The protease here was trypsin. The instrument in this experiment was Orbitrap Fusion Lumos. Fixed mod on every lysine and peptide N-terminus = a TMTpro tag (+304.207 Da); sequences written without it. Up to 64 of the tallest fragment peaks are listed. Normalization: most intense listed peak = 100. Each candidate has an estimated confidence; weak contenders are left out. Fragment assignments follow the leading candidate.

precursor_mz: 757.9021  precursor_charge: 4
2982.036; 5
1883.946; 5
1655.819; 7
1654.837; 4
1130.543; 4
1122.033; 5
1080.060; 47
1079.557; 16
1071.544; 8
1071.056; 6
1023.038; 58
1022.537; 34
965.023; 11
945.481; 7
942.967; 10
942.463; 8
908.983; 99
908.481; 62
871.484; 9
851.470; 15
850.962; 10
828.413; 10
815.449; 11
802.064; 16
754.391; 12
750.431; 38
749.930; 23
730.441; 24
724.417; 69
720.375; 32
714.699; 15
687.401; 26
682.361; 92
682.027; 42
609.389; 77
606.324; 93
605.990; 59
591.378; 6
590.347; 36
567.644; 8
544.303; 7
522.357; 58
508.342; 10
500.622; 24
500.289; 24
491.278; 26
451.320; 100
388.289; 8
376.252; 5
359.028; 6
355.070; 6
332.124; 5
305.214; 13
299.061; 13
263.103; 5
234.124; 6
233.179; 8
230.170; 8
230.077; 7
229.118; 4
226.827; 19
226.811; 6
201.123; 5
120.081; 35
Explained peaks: 451.320 y1, 522.357 y2, 609.389 y3, 724.417 y4, 871.484 y5, 749.930 b7++, 500.289 b7+++, 815.449 b8++, 850.962 b9++, 567.644 b9+++, 908.481 b10++, 605.990 b10+++, 965.023 b11++, 1022.537 b12++, 682.027 b12+++, 1079.557 b13++, 591.378 y3-H2O, 201.123 internal DL-CO, 229.118 internal DL, 230.077 internal DN, 263.103 internal FD, 120.081 imm(F), 305.214 whole tag, 500.622 b7+++ iso1, 606.324 b10+++ iso1, 682.361 b12+++ iso1, 750.431 b7++ iso1, 851.470 b9++ iso1, 908.983 b10++ iso1, 1023.038 b12++ iso1
Best match: KYRPETDMADLDNFDSAK
Estimated confidence: high, 99%
Modifications: only the fixed ones; Calculated mass: 3027.5793 Da; Mass error: -0.0 ppm; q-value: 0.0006; Observed mass: 3027.579 Da; Order not shown by the fragments: K1-D7